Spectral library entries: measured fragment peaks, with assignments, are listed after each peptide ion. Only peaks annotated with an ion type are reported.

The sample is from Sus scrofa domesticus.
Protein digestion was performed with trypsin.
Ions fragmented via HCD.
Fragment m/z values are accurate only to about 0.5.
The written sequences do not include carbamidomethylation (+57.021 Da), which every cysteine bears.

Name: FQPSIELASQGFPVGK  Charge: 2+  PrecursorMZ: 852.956
* 129.18/70 y1-18
* 204.20/358 y2
* 248.16/67 a2
* 259.11/304 b2-17
* 276.12/631 b2
* 356.06/65 b3-17
* 382.17/62 y4-18
* 400.25/999 y4
* 401.17/69 y4+i
* 547.32/112 y5
* 604.38/246 y6
* 605.30/95 y6+i
* 715.40/358 y14^2 or y7-17
* 732.38/123 y7
* 770.36/79 y15-18^2
* 802.49/202 y8-17
* 819.40/412 y8
* 820.44/69 y8+i
* 890.54/480 y9
* 1003.56/423 y10
* 1004.57/74 y10+i
* 1132.61/389 y11
* 1133.58/71 y11+i
* 1245.68/140 y12
* 1332.71/129 y13
* 1429.79/416 y14
* 1430.71/121 y14+i
Match probability: 0.99

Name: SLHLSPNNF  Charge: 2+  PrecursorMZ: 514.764
* 120.22/347 imm. F
* 166.08/421 y1
* 173.13/170 a2
* 201.16/119 b2
* 263.11/163 y2-17
* 280.18/231 y2
* 310.12/241 a3
* 320.25/272 b3-18
* 338.16/854 b3
* 451.21/591 b4
* 452.31/116 b4+i
* 520.28/296 b5-18
* 538.29/999 b5
* 539.29/271 b5+i
* 635.28/97 b6
* 749.28/297 b7
* 863.34/137 b8
Match probability: 0.99